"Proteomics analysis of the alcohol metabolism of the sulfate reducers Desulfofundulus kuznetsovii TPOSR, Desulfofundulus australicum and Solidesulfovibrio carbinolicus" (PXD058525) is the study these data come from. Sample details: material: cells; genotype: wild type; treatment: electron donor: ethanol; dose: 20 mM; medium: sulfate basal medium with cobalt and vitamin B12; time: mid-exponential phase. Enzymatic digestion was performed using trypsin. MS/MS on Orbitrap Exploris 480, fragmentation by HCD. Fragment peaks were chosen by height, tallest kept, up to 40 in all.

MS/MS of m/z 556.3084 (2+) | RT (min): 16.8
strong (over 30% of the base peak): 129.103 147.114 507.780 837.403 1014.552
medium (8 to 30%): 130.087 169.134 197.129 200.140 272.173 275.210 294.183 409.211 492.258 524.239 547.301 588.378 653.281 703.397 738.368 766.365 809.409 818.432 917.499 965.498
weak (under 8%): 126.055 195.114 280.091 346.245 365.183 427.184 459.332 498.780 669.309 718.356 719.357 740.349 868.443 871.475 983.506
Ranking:
- PPVDDELAKK, probability 99%
Monoisotopic mass: 1110.5921 Da | Bonds covered: 9 of 9 | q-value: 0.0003 | Protein: Trigger factor (tig, A0A4P6HLQ3) | Residues: 248-257 | Neutral mass: 1110.602 Da | Specificity: one end was not made by the enzyme
Annotation: y1 (147.114), y2 (275.210), y3 (346.245), y4 (459.332), y5 (588.378), y6 (703.397), y7 (818.432), y8 (917.499), y9 (1014.552), y9²⁺ (507.780), b2 (195.114), b3 (294.183), b4 (409.211), b5 (524.239), b6 (653.281), b7 (766.365), b8 (837.403), b9 (965.498), y1-H2O (129.103), y1-NH3 (130.087), y9-H2O²⁺ (498.780), a7 (738.368), a8 (809.409), precursor-H2O²⁺ (547.301), PV-CO internal (169.134), PV internal (197.129), AK internal (200.140), PVDD internal (427.184), PVDDEL internal (669.309)